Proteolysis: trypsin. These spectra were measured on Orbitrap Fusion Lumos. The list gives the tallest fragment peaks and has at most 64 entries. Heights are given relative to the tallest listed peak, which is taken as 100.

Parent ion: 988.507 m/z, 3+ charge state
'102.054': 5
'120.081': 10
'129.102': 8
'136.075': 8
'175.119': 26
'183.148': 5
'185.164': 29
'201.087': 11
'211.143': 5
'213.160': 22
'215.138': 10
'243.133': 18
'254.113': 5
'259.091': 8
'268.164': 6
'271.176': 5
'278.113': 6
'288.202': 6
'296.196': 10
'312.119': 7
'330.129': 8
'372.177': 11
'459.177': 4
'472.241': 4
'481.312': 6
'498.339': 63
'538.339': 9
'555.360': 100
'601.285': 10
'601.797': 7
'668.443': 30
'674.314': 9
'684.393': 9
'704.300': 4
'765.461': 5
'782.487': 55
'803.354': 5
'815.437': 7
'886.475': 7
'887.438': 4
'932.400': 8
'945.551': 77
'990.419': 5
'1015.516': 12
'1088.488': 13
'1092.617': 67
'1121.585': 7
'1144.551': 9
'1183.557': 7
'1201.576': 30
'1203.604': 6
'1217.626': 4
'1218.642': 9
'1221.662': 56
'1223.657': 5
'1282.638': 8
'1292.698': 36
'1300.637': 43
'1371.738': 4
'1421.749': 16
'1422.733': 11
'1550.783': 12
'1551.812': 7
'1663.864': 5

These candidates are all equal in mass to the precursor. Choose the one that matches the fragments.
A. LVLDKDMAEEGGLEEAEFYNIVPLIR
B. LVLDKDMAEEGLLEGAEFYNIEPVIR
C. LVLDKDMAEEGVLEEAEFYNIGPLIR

C, which is LVLDKDMAEEGVLEEAEFYNIGPLIR. Tally of matched b and y ions: 11 for A, 10 for B and 22 for C.

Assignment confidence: confident
Peaks accounted for:
* 102.054 = Imm-E
* 120.081 = Imm-F
* 136.075 = Imm-Y
* 175.119 = y1
* 183.148 = internal PL-CO
* 185.164 = a2
* 201.087 = internal AE
* 211.143 = internal PL
* 213.160 = b2
* 215.138 = internal LE-CO
* 243.133 = internal LE
* 259.091 = internal EE
* 268.164 = internal IGP
* 271.176 = y2-NH3
* 278.113 = internal YN
* 288.202 = y2
* 312.119 = internal AEE-H2O
* 330.129 = internal AEE
* 372.177 = internal LEE
* 472.241 = internal LDKD
* 481.312 = y4-NH3
* 498.339 = y4
* 538.339 = y5-NH3
* 555.360 = y5
* 601.285 = b11(2+)
* 668.443 = y6
* 684.393 = b6
* 765.461 = y7-NH3
* 782.487 = y7
* 815.437 = b7
* 886.475 = b8
* 945.551 = y8
* 1015.516 = b9
* 1092.617 = y9
* 1144.551 = b10
* 1183.557 = b11-H2O
* 1201.576 = b11
* 1221.662 = y10
* 1282.638 = b12-H2O
* 1292.698 = y11
* 1300.637 = b12
* 1421.749 = y12
* 1550.783 = y13
* 1663.864 = y14